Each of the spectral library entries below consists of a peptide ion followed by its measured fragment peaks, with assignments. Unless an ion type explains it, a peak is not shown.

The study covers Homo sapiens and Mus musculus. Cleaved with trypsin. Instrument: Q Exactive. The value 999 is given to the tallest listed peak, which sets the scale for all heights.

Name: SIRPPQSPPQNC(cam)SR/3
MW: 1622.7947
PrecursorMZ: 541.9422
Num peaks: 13
173.13 126 a2
175.12 119 y1
201.12 32 b2
381.17 43 y6^2+
432.24 46 b8^2+
536.22 54 y4
664.28 71 y5
679.38 83 b6
712.35 69 y12^2+
738.42 75 a7
761.33 516 y6
766.42 229 b7
858.39 999 y7
Assignment confidence: 90%

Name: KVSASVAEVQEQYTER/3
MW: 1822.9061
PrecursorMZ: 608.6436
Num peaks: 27
136.08 72 imm. Y
175.12 229 y1
201.09 120 internal-AE
228.14 104 b5-H2O^2+
258.11 233 internal-QE
304.16 94 y2
386.71 37 b8^2+
405.21 323 y3
468.21 194 y7-H2O^2+
473.27 40 b5
568.27 546 y4
572.34 338 b6
625.36 58 b7-H2O
643.38 272 b7
678.33 71 y5-H2O
679.31 142 y5-NH3
696.33 549 y5
744.42 42 a8
754.41 118 b8-H2O
755.40 44 b8-NH3
772.42 833 b8
807.36 111 y6-H2O
825.38 999 y6
871.49 200 b9
936.41 253 y7-NH3
953.43 632 y7
1052.51 72 y8
Assignment confidence: 99%

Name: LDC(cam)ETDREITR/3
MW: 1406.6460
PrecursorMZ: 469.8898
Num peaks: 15
133.04 13 imm. C(cam)
175.12 87 y1
201.12 56 a2
229.12 36 b2
276.06 11 internal-DC(cam)
276.17 16 y2
389.25 12 y3
445.74 73 y7^2+
518.30 11 y4
581.76 24 y9-NH3^2+
674.39 194 y5
1019.51 201 y8
1179.54 943 y9
1276.55 51 y10-H2O
1294.57 999 y10
Assignment confidence: 99%

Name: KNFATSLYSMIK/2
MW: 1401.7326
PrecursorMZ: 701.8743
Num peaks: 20
120.08 157 imm. F
129.10 725 y1-H2O
130.09 162 y1-NH3
136.08 121 imm. Y
147.11 282 y1
226.12 195 b2-NH3
260.20 161 y2
372.20 70 b3-H2O
478.27 205 y4
641.33 228 y5
754.42 56 y6
841.45 247 y7
925.48 78 b8
942.49 522 y8
1013.53 489 y9
1143.55 121 b10
1160.60 518 y10
1257.64 79 y11-NH3
1274.65 425 y11
1402.74 999 p
Assignment confidence: 99%